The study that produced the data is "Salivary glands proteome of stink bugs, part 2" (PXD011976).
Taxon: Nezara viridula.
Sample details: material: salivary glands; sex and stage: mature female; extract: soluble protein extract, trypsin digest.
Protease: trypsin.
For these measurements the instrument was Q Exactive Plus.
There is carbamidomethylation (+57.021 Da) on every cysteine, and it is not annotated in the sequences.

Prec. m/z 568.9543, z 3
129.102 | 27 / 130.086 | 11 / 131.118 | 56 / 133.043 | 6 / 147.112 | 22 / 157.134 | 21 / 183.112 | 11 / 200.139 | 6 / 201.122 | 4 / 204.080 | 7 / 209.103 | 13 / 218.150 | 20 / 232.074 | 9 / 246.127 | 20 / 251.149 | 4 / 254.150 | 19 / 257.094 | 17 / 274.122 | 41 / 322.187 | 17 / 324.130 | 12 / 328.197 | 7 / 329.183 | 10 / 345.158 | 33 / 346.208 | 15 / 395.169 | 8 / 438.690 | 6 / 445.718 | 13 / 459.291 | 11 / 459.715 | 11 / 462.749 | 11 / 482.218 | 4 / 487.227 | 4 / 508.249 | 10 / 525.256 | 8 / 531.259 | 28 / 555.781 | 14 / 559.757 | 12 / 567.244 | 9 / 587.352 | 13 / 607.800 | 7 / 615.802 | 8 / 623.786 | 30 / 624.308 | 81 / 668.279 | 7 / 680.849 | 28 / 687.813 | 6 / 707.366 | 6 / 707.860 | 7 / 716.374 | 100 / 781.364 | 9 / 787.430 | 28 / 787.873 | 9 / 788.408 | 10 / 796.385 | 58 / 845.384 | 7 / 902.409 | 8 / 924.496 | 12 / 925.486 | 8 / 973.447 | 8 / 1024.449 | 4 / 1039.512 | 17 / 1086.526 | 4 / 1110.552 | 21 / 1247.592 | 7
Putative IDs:
#1 LCAIHADHAEQIQAK (prob. 0.99)
Monoisotopic mass: 1703.8413 Da; Error: -0.2 ppm; From protein: Spectrin alpha chain (NEZAVI_LOCUS11186, A0A9P0HHY6); Location: 324-338; Order taken from the database: A9-E10
Labelled peaks:
mz,ion
716.374,y13²⁺
624.308,y11²⁺
796.385,y14²⁺
274.122,b2
345.158,b3
623.786,b11²⁺
531.259,y14³⁺
680.849,y12²⁺
787.430,y7
129.102,y1-H2O
147.112,y1
1110.552,y10
218.150,y2
246.127,a2
322.187,int(AIH)
1039.512,y9
346.208,y3
555.781,y10²⁺
587.352,y5
209.103,int(HA)
559.757,b10²⁺
324.130,int(HAD)
924.496,y8
130.086,y1-NH3
459.291,y4
459.715,b8²⁺
462.749,y8²⁺
329.183,y3-NH3
232.074,int(CA)
787.873,y14-NH3²⁺
781.364,b7
395.169,int(ADHA)
615.802,y11-NH3²⁺
328.197,y3-H2O
707.860,y13-NH3²⁺
204.080,int(CA-CO)
200.139,y2-H2O
133.043,imm C(cam)
707.366,y13-H2O²⁺
251.149,int(IH)
201.122,y2-NH3
482.218,int(CAIH)